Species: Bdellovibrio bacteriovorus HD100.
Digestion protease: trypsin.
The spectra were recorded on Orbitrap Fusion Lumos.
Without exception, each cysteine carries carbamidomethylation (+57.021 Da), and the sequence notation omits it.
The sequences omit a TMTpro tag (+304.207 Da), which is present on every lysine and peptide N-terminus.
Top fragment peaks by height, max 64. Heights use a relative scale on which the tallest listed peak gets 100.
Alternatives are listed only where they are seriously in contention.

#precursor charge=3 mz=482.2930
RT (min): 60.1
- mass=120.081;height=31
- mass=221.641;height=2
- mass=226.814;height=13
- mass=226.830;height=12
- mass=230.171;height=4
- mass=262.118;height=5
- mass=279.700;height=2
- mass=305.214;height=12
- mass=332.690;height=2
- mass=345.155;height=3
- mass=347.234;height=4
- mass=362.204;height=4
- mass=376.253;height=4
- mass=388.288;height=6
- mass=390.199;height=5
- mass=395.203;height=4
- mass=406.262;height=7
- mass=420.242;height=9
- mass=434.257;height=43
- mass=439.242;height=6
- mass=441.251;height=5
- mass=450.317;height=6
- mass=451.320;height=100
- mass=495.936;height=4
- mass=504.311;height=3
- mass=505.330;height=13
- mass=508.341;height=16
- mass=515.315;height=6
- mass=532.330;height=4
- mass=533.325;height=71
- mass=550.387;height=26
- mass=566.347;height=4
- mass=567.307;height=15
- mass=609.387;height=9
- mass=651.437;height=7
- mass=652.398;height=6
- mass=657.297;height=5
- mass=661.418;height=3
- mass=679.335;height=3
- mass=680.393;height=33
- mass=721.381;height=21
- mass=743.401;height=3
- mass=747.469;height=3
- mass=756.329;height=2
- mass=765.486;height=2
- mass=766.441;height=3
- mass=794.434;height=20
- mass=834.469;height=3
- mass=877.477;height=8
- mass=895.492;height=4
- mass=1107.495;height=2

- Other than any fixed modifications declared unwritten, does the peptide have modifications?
  No reportable modification.

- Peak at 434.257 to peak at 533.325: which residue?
  The distance between the peaks is 99.068, which fits the residue mass of valine (V), 99.068.

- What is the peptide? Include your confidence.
  1) EVFNTVK (very strong)

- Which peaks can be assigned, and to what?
  120.081 F immonium | 262.118 int(FN) | 305.214 tag ion | 406.262 a1 | 434.257 b1 | 451.320 y1 | 505.330 a2 | 515.315 b2-H2O | 533.325 b2 | 550.387 y2 | 651.437 y3 | 652.398 a3 | 680.393 b3 | 747.469 y4-H2O | 765.486 y4 | 766.441 a4 | 794.434 b4 | 877.477 b5-H2O | 895.492 b5

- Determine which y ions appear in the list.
  y1, y2, y3 and y4.